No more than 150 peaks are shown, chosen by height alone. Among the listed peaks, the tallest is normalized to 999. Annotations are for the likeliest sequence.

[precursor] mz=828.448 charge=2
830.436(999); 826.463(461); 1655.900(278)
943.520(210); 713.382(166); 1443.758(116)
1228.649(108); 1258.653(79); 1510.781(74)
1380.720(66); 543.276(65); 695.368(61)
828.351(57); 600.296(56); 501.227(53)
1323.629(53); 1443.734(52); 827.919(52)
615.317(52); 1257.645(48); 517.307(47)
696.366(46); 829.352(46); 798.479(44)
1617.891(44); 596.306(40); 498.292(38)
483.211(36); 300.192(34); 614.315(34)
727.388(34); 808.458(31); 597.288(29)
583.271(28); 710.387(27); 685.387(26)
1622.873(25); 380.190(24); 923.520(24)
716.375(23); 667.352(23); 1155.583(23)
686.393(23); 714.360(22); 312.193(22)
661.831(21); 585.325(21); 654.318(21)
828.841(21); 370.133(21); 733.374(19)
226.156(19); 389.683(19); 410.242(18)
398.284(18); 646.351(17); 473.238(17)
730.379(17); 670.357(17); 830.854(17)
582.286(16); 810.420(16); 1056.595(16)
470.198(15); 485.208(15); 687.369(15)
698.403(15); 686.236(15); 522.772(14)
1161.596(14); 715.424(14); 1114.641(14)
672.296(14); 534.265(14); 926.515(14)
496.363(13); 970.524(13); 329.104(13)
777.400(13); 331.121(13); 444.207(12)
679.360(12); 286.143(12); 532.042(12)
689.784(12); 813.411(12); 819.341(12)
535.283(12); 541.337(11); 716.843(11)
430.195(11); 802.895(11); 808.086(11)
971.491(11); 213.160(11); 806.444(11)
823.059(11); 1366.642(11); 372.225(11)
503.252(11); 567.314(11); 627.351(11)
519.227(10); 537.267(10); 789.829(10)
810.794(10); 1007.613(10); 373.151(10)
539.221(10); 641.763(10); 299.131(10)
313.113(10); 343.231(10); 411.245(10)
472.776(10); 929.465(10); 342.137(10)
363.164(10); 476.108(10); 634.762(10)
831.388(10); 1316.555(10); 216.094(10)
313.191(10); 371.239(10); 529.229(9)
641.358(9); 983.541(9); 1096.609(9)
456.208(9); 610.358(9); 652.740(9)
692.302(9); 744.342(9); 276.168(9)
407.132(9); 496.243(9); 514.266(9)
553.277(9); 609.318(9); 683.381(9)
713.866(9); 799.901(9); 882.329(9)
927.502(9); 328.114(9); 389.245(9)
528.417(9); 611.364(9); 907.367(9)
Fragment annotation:
| m/z | ion |
|---|---|
| 276.168 | y2 +TR |
| 389.245 | y3 +L |
| 517.307 | y4 +Q |
| 646.351 | y5 +E |
| 733.374 | y6 +S |
| 830.436 | y7 +P |
| 943.520 | y8 +I |
| 1056.595 | y9 +L |
| 1228.649 | y11 +DG |
| 1443.734 | y13 +SQ |
| 213.160 | b2 +VI |
| 300.192 | b3 +S |
| 543.276 | b5 +QD |
| 600.296 | b6 +G |
| 713.382 | b7 +L |
| 826.463 | b8 +I |
| 923.520 | b9 +P |
| 1380.720 | b13 |
| 371.239 | y3-H2O |
| 372.225 | y3-NH3 |
| 813.411 | y7-NH3 |
| 1096.609 | y10-NH3 |
| 713.866 | y13-NH3++ |
| 410.242 | b4-H2O |
| 582.286 | b6-H2O |
| 583.271 | b6-NH3 |
| 695.368 | b7-H2O |
| 808.458 | b8-H2O |
| 685.387 | a7 |
| 1655.900 | precursor |
| 444.207 | internal-ISQD |
| 411.245 | b4-H2O M+1 |
| 686.393 | a7 M+1 |
| 696.366 | b7-H2O M+1 |
ID: VISQDGLIPSEQLTR
Est. probability: 0.99
Other candidates: none close
Modified residues: none
Calculated monoisotopic mass: 1654.8890 Da
Share of listed intensity explained: 57%
Protein: Polyphosphate kinase (ppk1, A0A0H3C7E3)
Neutral mass: 1654.881 Da

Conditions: Biological source: Caulobacter vibrioides NA1000. Recorded for this sample: strain: NA1000; medium: PYE. Proteins were proteolysed with trypsin. Spectra were acquired on timsTOF Pro.